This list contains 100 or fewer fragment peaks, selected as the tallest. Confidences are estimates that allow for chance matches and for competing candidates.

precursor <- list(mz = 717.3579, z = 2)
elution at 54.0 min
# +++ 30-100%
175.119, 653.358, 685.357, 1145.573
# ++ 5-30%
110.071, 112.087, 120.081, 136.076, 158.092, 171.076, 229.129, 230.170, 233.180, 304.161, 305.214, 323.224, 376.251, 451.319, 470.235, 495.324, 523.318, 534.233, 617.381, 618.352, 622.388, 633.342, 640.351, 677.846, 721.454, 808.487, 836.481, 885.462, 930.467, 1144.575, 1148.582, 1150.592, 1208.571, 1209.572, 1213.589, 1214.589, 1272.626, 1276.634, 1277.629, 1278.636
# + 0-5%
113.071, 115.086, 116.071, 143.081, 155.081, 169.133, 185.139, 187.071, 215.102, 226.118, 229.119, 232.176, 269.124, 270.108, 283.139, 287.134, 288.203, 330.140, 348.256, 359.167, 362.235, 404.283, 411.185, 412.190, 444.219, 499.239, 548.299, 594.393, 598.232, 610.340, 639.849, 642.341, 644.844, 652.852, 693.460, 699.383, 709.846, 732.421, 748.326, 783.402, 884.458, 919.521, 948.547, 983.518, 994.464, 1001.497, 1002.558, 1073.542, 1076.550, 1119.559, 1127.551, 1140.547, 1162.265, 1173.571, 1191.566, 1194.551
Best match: [TMTpro]-AFVVDM[Oxidation]M[Oxidation]ER (0.99)
Monoisotopic mass: 1432.7015 Da | Precursor error: -0.2 ppm | Intensity explained: 33% | Cleavages seen: 8 of 8 | Source protein: von Willebrand factor (VWF, P04275)
Fragment annotation: 175.12 -> y1 | 304.16 -> y2 | 598.23 -> y4 | 376.25 -> b1 | 523.32 -> b2 | 622.39 -> b3 | 721.45 -> b4 | 836.48 -> b5 | 983.52 -> b6 | 158.09 -> y1-NH3 | 287.13 -> y2-NH3 | 534.23 -> y4-CH4SO | 748.33 -> y6-CH4SO | 994.46 -> y8-CH4SO | 919.52 -> b6-CH4SO | 348.26 -> a1 | 495.32 -> a2 | 594.39 -> a3 | 693.46 -> a4 | 808.49 -> a5 | 685.36 -> precursor-CH4SO^2 | 112.09 -> immonium R-NH3 | 120.08 -> immonium F | 305.21 -> cleaved tag

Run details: Species of origin: Homo sapiens. For digestion, trypsin was used. Peptides were fragmented with HCD and the spectra were recorded on Orbitrap Exploris 480.